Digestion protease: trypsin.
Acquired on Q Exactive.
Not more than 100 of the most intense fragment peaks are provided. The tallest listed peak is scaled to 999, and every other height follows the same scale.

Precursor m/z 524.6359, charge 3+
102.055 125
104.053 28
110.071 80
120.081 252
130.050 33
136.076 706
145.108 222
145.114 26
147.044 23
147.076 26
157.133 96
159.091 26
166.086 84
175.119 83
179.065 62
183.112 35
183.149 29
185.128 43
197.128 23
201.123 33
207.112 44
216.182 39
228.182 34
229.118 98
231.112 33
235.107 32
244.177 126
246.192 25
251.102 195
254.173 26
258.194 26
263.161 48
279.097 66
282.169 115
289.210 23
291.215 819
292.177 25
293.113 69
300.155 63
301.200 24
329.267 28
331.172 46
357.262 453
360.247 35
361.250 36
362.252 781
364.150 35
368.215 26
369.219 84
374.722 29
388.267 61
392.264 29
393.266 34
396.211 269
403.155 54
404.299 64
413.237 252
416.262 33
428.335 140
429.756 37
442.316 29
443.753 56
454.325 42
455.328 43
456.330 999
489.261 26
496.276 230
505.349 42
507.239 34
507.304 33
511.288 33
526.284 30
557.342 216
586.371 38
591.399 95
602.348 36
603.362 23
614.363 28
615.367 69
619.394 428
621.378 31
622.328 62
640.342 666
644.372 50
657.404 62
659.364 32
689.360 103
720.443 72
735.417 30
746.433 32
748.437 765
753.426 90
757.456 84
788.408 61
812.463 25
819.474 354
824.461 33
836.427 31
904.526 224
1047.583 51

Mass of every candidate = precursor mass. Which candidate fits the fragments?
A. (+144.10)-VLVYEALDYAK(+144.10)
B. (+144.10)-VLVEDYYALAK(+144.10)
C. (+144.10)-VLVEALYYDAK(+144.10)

Choose A, (+144.10)-VLVYEALDYAK(+144.10).

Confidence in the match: 0.99
Assignments: 456.330 = b3, 291.215 = y1, 362.252 = y2, 748.437 = b5, 136.076 = imm. Y, 640.342 = y4, 357.262 = b2, 619.394 = b4, 819.474 = b6, 145.108 = cleaved tag, 251.102 = int(DY-CO), 428.335 = a3, 244.177 = b1, 102.055 = imm. E, 229.118 = int(LD), 157.133 = int(AL-CO), 591.399 = a4, 753.426 = y5, 720.443 = a5, 293.113 = int(YE), 279.097 = int(DY), 300.155 = int(ALD), 622.328 = y4-H2O, 1047.583 = b8, 263.161 = y3++, 207.112 = int(YA-CO), 185.128 = int(AL), 216.182 = a1, 364.150 = int(YEA), 201.123 = int(LD-CO), 507.304 = y3-H2O, 824.461 = y6, 235.107 = int(YA), 735.417 = y5-H2O, 329.267 = a2, 368.215 = y5-H2O++